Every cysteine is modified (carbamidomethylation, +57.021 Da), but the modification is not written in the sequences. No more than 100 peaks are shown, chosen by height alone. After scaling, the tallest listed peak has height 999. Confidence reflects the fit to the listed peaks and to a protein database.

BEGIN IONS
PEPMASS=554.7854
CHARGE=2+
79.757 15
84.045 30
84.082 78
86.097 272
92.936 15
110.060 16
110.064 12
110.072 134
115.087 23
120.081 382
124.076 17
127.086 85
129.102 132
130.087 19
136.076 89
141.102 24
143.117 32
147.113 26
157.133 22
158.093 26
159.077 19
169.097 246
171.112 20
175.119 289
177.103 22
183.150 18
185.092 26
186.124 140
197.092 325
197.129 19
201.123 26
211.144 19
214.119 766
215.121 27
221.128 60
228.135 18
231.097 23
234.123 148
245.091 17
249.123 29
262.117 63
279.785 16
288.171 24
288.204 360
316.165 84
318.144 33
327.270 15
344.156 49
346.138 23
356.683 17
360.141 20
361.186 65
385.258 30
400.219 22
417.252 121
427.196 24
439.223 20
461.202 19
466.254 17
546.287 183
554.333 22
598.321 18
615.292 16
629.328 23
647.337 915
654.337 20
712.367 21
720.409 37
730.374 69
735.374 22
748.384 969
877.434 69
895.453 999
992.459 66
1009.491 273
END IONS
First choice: VNFTTEEIR (0.99)
Modifications: none | Elemental formula: C48H77N13O17 | Mass error: +0.2 ppm | Intensity explained: 78% | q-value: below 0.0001 | Protein: Elongation factor 2 (BJF96_g2398, A0A2J8CTE7) | Location: 2-10 | Protein's organism: Verticillium dahliae | Observed mass: 1107.556 Da | Residues the ladder does not order: none
What each peak is:
895.45,y7
748.38,y6
647.34,y5
214.12,b2
120.08,imm(F)
288.20,y2
197.09,b2-NH3
175.12,y1
1009.49,y8
86.10,imm(L/I)
546.29,y4
234.12,NF-CO internal
186.12,a2
877.43,y7-H2O
730.37,y6-H2O
361.19,b3
262.12,NF internal
221.13,FT-CO internal
84.05,imm(E-H2O)
249.12,FT internal
215.12,b2+i
158.09,y1-NH3
231.10,TE internal
629.33,y5-H2O
400.22,y3-NH3
360.14,TEE internal
439.22,y7-H2O²⁺

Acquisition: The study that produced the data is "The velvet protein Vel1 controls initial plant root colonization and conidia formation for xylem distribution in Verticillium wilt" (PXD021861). Organism of origin: Verticillium dahliae JR2. Experimental condition: strain: JR2; material: mycelium; medium: potato dextrose medium; time: 72 h growth; extract: GFP-Trap affinity pull-down. Proteolysis was carried out with trypsin. Data acquired on Q Exactive HF. Note that fragments of known charge are reported as if singly charged.